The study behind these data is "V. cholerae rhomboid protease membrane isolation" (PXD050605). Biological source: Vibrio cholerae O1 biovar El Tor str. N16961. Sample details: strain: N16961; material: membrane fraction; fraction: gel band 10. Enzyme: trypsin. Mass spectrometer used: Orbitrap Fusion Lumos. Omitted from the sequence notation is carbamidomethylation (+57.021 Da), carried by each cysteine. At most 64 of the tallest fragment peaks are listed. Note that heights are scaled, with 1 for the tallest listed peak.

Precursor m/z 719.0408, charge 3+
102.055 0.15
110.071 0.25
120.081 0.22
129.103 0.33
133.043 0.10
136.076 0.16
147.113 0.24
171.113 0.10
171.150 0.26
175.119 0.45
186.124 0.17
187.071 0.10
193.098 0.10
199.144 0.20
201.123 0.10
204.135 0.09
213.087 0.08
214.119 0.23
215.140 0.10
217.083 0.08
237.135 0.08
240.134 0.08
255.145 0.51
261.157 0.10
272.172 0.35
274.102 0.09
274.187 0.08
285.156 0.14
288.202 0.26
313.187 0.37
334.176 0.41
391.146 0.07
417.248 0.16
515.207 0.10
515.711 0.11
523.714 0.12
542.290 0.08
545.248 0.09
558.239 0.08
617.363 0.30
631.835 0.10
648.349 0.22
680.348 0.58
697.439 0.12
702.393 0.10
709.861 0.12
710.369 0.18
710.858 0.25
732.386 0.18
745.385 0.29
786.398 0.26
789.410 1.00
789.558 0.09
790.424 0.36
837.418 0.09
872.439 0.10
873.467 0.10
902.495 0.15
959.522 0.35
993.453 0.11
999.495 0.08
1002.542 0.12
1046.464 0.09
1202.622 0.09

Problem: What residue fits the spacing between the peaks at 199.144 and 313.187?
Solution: Gap 114.043: asparagine (N), residue mass 114.043.

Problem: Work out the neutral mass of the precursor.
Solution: 2154.101 Da, obtained as 3 × (m/z − 1.00728).

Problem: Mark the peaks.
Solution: y1 +K (147.113), y2 +G (204.135), y3 +G (261.157), y8 (745.385), y9 +K (873.467), y12++ +EM(+15.99)I (631.835), y13++ +P (680.348), y15++ +PD (786.398), y17++ +AT (872.439), b2 +VV (199.144), b3 +N (313.187), y1-H2O (129.103), y2-H2O (186.124), y13-CH4SO++ (648.349), a2 (171.150), internal-NVA (285.156), immonium E (102.055)

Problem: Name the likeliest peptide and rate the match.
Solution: VVNVATPDPEM(+15.99)IKPTNTAGGK
Assignment confidence: 99%
Runners-up: -